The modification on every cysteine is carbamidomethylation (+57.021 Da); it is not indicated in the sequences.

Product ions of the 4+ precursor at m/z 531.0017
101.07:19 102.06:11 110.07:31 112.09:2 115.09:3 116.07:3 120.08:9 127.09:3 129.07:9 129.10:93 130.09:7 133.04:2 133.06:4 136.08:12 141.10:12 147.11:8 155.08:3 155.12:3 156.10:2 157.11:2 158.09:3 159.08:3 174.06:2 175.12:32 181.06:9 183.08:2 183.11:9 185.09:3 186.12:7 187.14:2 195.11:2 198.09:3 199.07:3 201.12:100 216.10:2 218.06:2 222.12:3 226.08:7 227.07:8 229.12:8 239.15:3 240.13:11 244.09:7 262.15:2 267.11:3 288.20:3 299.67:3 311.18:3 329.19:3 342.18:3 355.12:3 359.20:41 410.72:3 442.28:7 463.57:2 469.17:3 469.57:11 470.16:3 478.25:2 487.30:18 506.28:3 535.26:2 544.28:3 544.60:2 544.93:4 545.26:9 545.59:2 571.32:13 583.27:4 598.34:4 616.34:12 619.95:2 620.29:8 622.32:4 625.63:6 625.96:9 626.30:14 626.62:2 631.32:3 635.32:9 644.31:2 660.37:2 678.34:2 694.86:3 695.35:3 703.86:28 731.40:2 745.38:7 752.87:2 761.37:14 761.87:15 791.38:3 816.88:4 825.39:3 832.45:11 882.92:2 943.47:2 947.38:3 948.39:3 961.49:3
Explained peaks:
* 201.12 = a2
* 359.20 = y3
* 175.12 = y1
* 703.86 = y12²⁺
* 101.07 = imm. Q
* 487.30 = y4
* 761.87 = y13²⁺ iso1
* 761.37 = y13²⁺
* 136.08 = imm. Y
* 616.34 = y5
* 469.57 = y12³⁺
* 102.06 = imm. E
* 229.12 = b2
* 745.38 = y6
* 622.32 = y11²⁺
* 816.88 = y14-NH3²⁺
* 598.34 = y5-H2O
* 694.86 = y12-H2O²⁺
* 299.67 = y5-H2O²⁺
* 695.35 = y12-NH3²⁺
* 342.18 = y3-NH3
* 158.09 = y1-NH3
* 825.39 = y14²⁺
* 544.28 = y10²⁺
* 262.15 = y2
* 112.09 = imm. R-NH3
* 752.87 = y13-NH3²⁺
* 882.92 = y15²⁺
* 535.26 = y10-H2O²⁺
* 157.11 = y1-H2O
Sequence: DLQDQDYRTGPSEEKPSR
Est. probability: 99%
Calculated monoisotopic mass: 2119.9770 Da | Explained intensity: 46% | Bond coverage: 13 of 17 | From protein: RNA-binding protein 6 (RBM6, P78332) | Protein positions: 439-456 | Taxon: Homo sapiens | Observed mass: 2119.978 Da | Residues whose order the peaks leave open: D1-L2, T9-S12

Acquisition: The sample comes from Homo sapiens. Proteins were subjected to digestion with trypsin. Acquired with HCD fragmentation.